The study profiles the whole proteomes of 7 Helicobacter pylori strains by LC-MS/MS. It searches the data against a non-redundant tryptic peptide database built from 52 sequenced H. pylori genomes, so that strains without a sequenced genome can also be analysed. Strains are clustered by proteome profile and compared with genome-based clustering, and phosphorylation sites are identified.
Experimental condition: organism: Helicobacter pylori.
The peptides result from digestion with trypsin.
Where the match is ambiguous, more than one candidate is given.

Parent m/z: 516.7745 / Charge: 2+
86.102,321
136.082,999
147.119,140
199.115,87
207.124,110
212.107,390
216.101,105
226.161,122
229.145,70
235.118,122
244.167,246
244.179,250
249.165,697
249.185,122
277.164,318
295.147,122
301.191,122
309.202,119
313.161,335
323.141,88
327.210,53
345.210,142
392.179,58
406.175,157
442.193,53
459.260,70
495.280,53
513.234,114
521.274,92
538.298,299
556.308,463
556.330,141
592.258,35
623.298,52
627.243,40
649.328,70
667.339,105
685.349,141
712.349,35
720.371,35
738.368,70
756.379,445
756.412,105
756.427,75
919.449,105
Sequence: LYAEPNTPK (prob. 0.99)
Modifications: none; Formula: C47H73N11O15; Calculated mass: 1031.5288 Da; Error: +5.5 ppm; Share of listed intensity explained: 36%; Cleavages seen: 7 of 8; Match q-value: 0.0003; Protein match: Transcription antitermination protein NusB (nusB, O24853); Residues: 111-119; Organism: Helicobacter pylori; Precursor neutral mass: 1031.534 Da
Fragment ions:
244.17 y2
249.17 a2
345.21 y3
442.19 int EPNT
459.26 y4
538.30 y5-H2O
556.31 y5
667.34 y6-H2O
685.35 y6
738.37 y7-H2O
756.38 y7
919.45 y8